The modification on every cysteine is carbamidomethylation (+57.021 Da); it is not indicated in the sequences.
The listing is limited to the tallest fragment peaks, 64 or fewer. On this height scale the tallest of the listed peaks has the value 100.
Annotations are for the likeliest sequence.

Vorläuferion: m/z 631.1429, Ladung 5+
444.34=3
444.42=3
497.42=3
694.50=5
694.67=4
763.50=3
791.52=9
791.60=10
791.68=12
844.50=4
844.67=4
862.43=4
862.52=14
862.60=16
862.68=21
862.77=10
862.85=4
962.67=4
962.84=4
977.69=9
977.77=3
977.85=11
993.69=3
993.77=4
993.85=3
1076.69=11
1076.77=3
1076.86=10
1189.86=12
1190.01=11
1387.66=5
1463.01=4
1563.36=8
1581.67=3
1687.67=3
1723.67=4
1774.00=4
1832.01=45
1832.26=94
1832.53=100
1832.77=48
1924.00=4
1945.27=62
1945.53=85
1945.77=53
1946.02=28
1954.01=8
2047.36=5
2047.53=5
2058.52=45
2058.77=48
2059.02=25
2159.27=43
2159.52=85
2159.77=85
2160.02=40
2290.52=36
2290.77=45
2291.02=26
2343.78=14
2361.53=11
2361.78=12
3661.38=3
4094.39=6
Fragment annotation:
- y6, 694.50
- y9 +PGE, 977.85
- y17, 1832.26
- y18 +L, 1945.53
- y19 +L, 2058.52
- y20 +T, 2159.52
- y21 +M, 2290.52
- y22 +A, 2361.78
- b7, 791.68
- b8 +A, 862.68
- b9 +M, 993.77
- b9²⁺, 497.42
- b19, 2047.36
- b8-H2O, 844.67
- b10-H2O, 1076.69
- b11-H2O, 1189.86
Proposed peptides:
- TRVSFEAAMTLLGGHAQYLKPGELHLGVR	90%
PTMs: none; Molecular formula: C141H227N41O39S; Calculated monoisotopic mass: 3150.6761 Da; Backbone bonds with an ion: 9 of 28; Precursor neutral mass: 3150.678 Da

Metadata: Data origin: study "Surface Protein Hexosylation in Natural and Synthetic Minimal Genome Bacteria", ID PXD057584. Species listed for the study: Mycoplasmoides genitalium G37 and Mycoplasma mycoides subsp. capri str. GM12. Sample conditions: strain: JCVI-Syn3A; material: membrane-enriched cell fraction; genotype: synthetic minimal genome; medium: SP4 medium with 3 mg/mL maltose; time: stationary phase; extract: trypsin/Lys-C digest, C18 cleanup. Digestion: trypsin. These spectra were measured on LTQ Orbitrap Velos Pro. Fragment tolerance: 0.5 m/z.